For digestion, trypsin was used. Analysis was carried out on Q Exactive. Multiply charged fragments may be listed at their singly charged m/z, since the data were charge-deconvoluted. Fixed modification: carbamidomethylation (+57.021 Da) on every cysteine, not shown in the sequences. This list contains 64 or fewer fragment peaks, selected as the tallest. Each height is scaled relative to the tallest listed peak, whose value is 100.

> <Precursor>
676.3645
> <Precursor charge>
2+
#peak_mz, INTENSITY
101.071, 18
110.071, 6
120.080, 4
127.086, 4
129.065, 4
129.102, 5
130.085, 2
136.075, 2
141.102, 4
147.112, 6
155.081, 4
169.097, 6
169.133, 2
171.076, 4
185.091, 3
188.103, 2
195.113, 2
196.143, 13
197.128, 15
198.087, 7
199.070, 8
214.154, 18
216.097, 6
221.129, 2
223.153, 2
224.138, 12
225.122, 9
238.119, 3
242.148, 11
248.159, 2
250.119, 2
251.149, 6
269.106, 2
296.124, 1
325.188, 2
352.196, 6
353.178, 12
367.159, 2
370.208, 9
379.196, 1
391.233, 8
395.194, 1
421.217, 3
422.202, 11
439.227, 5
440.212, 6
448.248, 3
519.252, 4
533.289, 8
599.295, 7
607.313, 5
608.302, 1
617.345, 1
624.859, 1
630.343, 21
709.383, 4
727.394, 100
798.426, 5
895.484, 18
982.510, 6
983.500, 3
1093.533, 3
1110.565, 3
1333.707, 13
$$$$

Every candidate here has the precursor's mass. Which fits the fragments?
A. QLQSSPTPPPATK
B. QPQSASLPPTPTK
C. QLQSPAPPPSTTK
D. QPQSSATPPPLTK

C, QLQSPAPPPSTTK. Ion types: b and y; matched: 8 for A, 2 for B, 12 for C and 2 for D.

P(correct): 99%
Fragment assignments:
- 727.39: y7
- 630.34: y6
- 214.15: a2
- 895.48: y9
- 101.07: a1
- 353.18: b3-NH3
- 224.14: b2-H2O
- 242.15: b2
- 370.21: b3
- 225.12: b2-NH3
- 533.29: y5
- 198.09: internal QS-H2O
- 440.21: b4-NH3
- 147.11: y1
- 169.10: internal PA
- 982.51: y10
- 216.10: internal QS
- 352.20: b3-H2O
- 129.10: y1-H2O
- 607.31: b6-H2O
- 798.43: y8
- 439.23: b4-H2O
- 709.38: y7-H2O
- 141.10: internal PA-CO
- 448.25: y9++
- 1110.57: y11
- 1093.53: y11-NH3
- 185.09: internal SP
- 195.11: internal PP
- 188.10: internal QS-CO
- 248.16: y2
- 130.09: y1-NH3
- 379.20: internal PPPS
- 608.30: b6-NH3